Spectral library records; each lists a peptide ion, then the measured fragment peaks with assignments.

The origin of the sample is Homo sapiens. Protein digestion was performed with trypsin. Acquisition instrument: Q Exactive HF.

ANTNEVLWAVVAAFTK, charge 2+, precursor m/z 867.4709
```
147.113  346 y(1)
159.091  109 imm(W)
169.060  103 b(2)-NH3
171.113  80 AV internal
186.087  450 b(2)
187.071  324
197.129  92
201.123  125 EV-CO internal
213.086  127
216.097  332 NT internal
226.119  79
229.118  132 EV internal
231.098  118
237.134  89
242.148  134 VAA internal
244.093  117 NE internal
248.160  118 y(2)
251.150  92
262.140  94
287.135  251 b(3)
316.114  82
341.219  79 AVVA internal
343.159  219 NEV internal
345.142  312 TNE internal
357.189  99 WAV internal
359.191  711
373.188  82
391.196  91 AAFT internal
395.227  373 y(3)
444.209  97 TNEV internal
456.249  75
466.264  355 y(4)
470.270  97
480.255  82
496.164  77
513.194  272 b(5)-NH3
530.219  248 b(5)
537.303  537 y(5)
584.269  134
594.250  125
602.312  249
611.272  84 b(6)-H2O
612.261  107 b(6)-NH3
629.281  78 b(6)
636.372  456 y(6)
640.380  91
643.278  122
671.283  126
672.271  100
697.368  87
701.384  141
735.437  407 y(7)
802.319  137
806.474  550 y(8)
838.445  123
915.398  110
992.557  999 y(9)
1076.305  94
1105.638  831 y(10)
1145.489  278
1204.693  287 y(11)
1258.564  253
1259.596  121
1333.737  245 y(12)
```
ID confidence: 99%

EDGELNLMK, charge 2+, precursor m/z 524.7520
```
147.112  867 y(1)
159.076  123 GE-CO internal
170.044  132
173.128  325
175.118  164
181.060  622
182.949  80
187.070  923 GE internal
197.127  97
199.071  683
200.138  102 LN-CO internal
204.132  94
209.054  331
216.095  83
217.081  156 a(2)
226.056  85
226.081  146
227.065  790 b(2)-H2O
228.134  678 LN internal
245.073  86 b(2)
256.092  104
278.152  766 y(2)
302.095  100 b(3)
321.122  106
339.167  120
341.216  389 LNL internal
367.121  116
389.269  90
391.236  516 y(3)
395.116  158
413.128  334 b(4)-H2O
415.197  96
429.451  88
462.194  108
488.251  129 y(4)-NH3
505.277  537 y(4)
618.362  999 y(5)
647.384  94
708.365  406
750.465  98
804.422  379 y(7)
805.416  423
```
ID confidence: 99%